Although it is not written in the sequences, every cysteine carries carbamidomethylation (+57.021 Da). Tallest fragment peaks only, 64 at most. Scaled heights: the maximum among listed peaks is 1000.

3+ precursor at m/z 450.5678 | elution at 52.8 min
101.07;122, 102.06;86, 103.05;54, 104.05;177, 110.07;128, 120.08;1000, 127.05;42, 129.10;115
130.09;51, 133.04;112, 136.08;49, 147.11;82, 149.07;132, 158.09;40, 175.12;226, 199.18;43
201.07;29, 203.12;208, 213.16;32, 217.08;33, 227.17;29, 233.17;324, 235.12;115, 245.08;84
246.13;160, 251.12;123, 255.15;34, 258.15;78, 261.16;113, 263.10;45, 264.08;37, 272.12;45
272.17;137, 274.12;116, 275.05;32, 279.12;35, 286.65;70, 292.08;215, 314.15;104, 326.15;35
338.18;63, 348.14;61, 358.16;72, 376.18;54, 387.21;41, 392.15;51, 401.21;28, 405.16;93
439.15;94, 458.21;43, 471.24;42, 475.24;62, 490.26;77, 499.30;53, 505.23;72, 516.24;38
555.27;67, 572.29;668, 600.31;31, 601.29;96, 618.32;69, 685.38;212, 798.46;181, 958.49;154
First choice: IFMCLLPHYR
Certainty: secure, 99%
Alternative assignments: n/a
Mods: only the fixed ones | Monoisotopic mass: 1348.6784 Da | Precursor mass error: +2.3 ppm | Bond coverage: 8 of 9 | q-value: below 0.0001 | Residues the ladder does not order: I1-F2
Peak assignments:
| m/z | ion |
|---|---|
| 104.05 | imm M |
| 110.07 | imm H |
| 120.08 | imm F |
| 133.04 | imm C(cam) |
| 136.08 | imm Y |
| 158.09 | y1-NH3 |
| 175.12 | y1 |
| 199.18 | internal LL-CO |
| 227.17 | internal LL |
| 233.17 | a2 |
| 235.12 | internal PH |
| 246.13 | internal CL-CO |
| 251.12 | internal FM-CO |
| 261.16 | b2 |
| 264.08 | internal MC-CO |
| 274.12 | internal CL |
| 279.12 | internal FM |
| 286.65 | y4++ |
| 292.08 | internal MC |
| 338.18 | y2 |
| 387.21 | internal CLL |
| 405.16 | internal MCL |
| 439.15 | internal FMC |
| 458.21 | y3-NH3 |
| 471.24 | y7-NH3++ |
| 475.24 | y3 |
| 555.27 | y4-NH3 |
| 572.29 | y4 |
| 685.38 | y5 |
| 798.46 | y6 |
| 958.49 | y7 |

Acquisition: Enzyme used for proteolysis: trypsin. The fragments were produced by HCD.